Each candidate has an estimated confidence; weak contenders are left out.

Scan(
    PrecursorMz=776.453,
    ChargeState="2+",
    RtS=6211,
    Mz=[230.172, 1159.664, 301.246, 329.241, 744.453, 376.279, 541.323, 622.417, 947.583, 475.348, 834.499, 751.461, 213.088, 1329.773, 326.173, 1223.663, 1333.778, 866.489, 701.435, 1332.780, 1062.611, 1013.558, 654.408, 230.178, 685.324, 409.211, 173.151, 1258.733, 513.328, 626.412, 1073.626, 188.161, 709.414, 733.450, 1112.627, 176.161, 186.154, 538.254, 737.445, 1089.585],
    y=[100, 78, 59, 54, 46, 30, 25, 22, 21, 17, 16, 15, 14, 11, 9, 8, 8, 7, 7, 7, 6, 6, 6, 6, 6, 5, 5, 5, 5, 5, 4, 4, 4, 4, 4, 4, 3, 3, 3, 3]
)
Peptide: (+229.16)-VPDLM(+15.99)EFVK(+229.16)
Probability: 0.99
Modifications: a TMT 6/10/11-plex tag on the N-terminus, oxidation on M5 and a TMT 6/10/11-plex tag on K9 | Chemical formula: C66[13C]8H120N12[15N]2O19S | Share of listed intensity explained: 85% | From protein: Riboflavin biosynthesis protein RibBA (ribBA, B8FXB5) | Residues: 176-184 | Taxon: Desulfitobacterium hafniense | Observed mass: 1550.891 Da | Order not shown by the fragments: P2-D3
Labelled peaks: y1 at 376.279; y2 at 475.348; y3 at 622.417; y4 at 751.461; y8 at 1223.663; b1 at 329.241; b3 at 541.323; b4 at 654.408; y4-H2O at 733.450; y5-CH4SO at 834.499; y6-CH4SO at 947.583; y7-CH4SO at 1062.611; y8-CH4SO at 1159.664; b5-CH4SO at 737.445; b6-CH4SO at 866.489; b7-CH4SO at 1013.558; b8-CH4SO at 1112.627; a1 at 301.246; a3 at 513.328; a4 at 626.412; precursor-CH4SO++ at 744.453; int PDL at 326.173; tag ion at 230.172

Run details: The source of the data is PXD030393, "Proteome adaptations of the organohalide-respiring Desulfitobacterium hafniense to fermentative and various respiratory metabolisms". Sample species: Desulfitobacterium hafniense DCB-2. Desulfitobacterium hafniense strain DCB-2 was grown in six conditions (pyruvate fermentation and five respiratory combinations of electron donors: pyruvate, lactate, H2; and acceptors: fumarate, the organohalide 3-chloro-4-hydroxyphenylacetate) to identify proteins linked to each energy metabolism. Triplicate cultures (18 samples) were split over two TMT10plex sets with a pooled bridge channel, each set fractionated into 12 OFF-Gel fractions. Recorded for this sample: strain: DCB-2; material: cells; extract: OFF-Gel peptide fraction; fraction: 02. Digestion protease: trypsin. Which instrument and fragmentation? Orbitrap Fusion Lumos and HCD.